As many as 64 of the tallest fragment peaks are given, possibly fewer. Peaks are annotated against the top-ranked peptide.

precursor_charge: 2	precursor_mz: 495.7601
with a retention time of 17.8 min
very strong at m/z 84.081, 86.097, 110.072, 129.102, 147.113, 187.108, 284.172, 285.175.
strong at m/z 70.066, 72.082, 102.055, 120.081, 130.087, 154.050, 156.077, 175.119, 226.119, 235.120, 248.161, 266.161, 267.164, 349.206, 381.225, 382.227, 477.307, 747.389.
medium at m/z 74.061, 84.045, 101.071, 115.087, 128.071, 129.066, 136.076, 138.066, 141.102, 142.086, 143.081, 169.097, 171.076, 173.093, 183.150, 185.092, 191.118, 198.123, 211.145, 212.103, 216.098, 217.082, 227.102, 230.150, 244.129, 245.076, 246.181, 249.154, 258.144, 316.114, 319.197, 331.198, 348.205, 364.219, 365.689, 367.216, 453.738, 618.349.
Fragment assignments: 147.11 is y1+, 248.16 is y2+, 319.20 is y3+, 618.35 is y6+, 747.39 is y7+, 244.13 is b2+, 129.10 is y1-H2O+, 130.09 is y1-NH3+, 230.15 is y2-H2O+, 365.69 is y7-NH3++, 226.12 is b2-H2O+, 227.10 is b2-NH3+, 316.11 is EDA internal, 74.06 is imm T, 84.05 is imm E-H2O, 84.08 is imm K-NH3, 86.10 is imm L/I, 102.06 is imm E
Suggested sequence: GK(cm)EDALATK
Reliability: medium, 75%
Next best: anything else - very low, 25%
Precursor neutral mass: 989.506 Da

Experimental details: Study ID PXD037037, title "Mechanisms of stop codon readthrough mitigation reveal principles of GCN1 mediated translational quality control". Organisms in this study: Caenorhabditis elegans and Homo sapiens. The digesting enzyme was trypsin. Setup: Q Exactive HF, HCD.